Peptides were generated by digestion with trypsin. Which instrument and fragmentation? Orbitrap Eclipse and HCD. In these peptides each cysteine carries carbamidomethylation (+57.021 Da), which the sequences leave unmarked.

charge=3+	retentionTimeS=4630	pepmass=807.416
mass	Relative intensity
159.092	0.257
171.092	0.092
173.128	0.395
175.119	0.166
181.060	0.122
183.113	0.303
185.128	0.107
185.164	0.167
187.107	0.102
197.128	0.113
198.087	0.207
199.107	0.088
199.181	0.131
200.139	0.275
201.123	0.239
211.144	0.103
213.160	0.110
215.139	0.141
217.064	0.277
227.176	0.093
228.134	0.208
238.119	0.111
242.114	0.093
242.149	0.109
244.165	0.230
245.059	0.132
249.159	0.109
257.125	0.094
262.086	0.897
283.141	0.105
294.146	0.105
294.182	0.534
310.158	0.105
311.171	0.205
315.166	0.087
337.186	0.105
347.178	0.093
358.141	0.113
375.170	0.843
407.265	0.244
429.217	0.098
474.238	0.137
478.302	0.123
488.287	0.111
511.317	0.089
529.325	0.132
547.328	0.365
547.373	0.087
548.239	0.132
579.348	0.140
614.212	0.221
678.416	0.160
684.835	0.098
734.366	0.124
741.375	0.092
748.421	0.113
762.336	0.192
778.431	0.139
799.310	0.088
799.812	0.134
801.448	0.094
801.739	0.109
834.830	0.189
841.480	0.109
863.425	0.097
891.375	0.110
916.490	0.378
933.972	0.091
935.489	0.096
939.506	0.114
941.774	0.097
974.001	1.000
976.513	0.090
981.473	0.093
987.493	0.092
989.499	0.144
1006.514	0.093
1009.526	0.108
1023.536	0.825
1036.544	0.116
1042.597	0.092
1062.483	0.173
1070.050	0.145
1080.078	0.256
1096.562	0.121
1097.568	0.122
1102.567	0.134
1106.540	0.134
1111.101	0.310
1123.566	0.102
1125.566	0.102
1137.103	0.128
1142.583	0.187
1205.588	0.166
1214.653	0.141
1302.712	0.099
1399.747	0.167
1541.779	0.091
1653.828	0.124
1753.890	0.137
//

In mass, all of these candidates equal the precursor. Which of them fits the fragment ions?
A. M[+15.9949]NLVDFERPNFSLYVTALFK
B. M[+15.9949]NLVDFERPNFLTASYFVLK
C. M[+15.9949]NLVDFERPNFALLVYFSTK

A fits best. Matched b and y ion counts: 17 for A, 11 for B and 11 for C.

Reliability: 99%
Assigned peaks: [(198.087, "b2-64"), (245.059, "b2-17"), (262.086, "b2"), (294.182, "y2"), (311.171, "b3-64"), (347.178, "a3"), (358.141, "b3-17"), (375.170, "b3"), (407.265, "y3"), (474.238, "b4"), (478.302, "y4"), (579.348, "y5"), (678.416, "y6"), (778.431, "y13^2+"), (801.739, "precursor-17^3+"), (841.480, "y7"), (916.490, "y15^2+"), (974.001, "y16^2+"), (1023.536, "y17^2+"), (1080.078, "y18^2+"), (1137.103, "y19^2+"), (1302.712, "y11"), (1399.747, "y12")]